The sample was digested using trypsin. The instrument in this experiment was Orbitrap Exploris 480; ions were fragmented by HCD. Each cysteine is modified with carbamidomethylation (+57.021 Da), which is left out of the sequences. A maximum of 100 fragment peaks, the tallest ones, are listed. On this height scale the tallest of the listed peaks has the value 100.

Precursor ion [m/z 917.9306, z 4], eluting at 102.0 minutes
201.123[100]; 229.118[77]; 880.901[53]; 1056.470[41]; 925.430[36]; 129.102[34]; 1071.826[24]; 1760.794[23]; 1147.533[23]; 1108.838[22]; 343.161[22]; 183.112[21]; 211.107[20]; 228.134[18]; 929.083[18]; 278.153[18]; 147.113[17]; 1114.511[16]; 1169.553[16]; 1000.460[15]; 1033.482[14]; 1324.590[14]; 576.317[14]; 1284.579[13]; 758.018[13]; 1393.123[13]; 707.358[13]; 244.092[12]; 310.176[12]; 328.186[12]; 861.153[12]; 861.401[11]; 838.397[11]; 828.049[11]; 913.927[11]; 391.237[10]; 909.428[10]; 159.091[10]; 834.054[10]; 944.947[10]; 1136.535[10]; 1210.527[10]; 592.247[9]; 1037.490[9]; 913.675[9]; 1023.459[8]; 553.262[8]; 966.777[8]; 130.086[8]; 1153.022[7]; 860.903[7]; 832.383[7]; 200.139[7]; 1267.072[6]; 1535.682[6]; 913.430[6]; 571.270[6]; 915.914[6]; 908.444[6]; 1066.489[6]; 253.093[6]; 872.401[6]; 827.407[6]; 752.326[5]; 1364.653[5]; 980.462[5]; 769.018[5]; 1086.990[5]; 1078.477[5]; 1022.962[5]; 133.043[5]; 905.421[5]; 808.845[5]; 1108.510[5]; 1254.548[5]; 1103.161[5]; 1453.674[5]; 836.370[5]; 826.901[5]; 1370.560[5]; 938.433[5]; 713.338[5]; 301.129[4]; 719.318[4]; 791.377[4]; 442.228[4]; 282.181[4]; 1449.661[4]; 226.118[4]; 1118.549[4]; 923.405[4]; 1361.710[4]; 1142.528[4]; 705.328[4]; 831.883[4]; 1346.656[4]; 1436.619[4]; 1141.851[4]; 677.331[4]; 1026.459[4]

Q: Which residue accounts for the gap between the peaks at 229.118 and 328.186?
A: Gap 99.068: valine (V), residue mass 99.068.

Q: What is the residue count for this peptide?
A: Residues: 33.

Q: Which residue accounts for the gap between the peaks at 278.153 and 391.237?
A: Observed 113.084, residue mass 113.084, matched to leucine or isoleucine (L/I).

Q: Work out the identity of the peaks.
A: 129.102 = y1-H2O, 130.086 = y1-NH3, 133.043 = immonium C(cam), 147.113 = y1, 200.139 = int. AK, 201.123 = a2, 211.107 = b2-H2O, 226.118 = int. PQ, 228.134 = int. VQ, 229.118 = b2, 244.092 = int. QD, 253.093 = int. HD, 278.153 = y2, 310.176 = b3-H2O, 328.186 = b3, 343.161 = int. VQD, 391.237 = y3, 442.228 = int. VVQD, 553.262 = b5-H2O, 571.270 = b5, 576.317 = y5, 592.247 = int. PQGGHD, 707.358 = y6, 769.018 = y21³⁺, 834.054 = b23³⁺, 838.397 = y7, 860.903 = y31⁴⁺, 861.153 = y31⁴⁺ iso1, 861.401 = y31⁴⁺ iso2, 880.901 = y16²⁺, 913.430 = precursor-H2O⁴⁺, 913.675 = precursor-NH3⁴⁺, 913.927 = precursor-NH3⁴⁺ iso1, 925.430 = y8, 929.083 = y25³⁺, 944.947 = y17²⁺, 966.777 = y26³⁺, 980.462 = y18²⁺, 1000.460 = y27³⁺, 1033.482 = y28³⁺, 1037.490 = y19²⁺, 1056.470 = y9, 1071.826 = y29³⁺, 1114.511 = y30³⁺, 1118.549 = b10-H2O, 1147.533 = y31³⁺, 1153.022 = y21²⁺, 1169.553 = y10, 1210.527 = y22²⁺, 1267.072 = y23²⁺, 1284.579 = y11, 1324.590 = y24²⁺, 1346.656 = b12-H2O, 1393.123 = y25²⁺, 1449.661 = y26²⁺, 1535.682 = y14, 1760.794 = y16

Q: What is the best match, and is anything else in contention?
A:
  EVVQDVTLHDLDCANAKPQGGHDIMSMMGQLMK (prob. 0.99)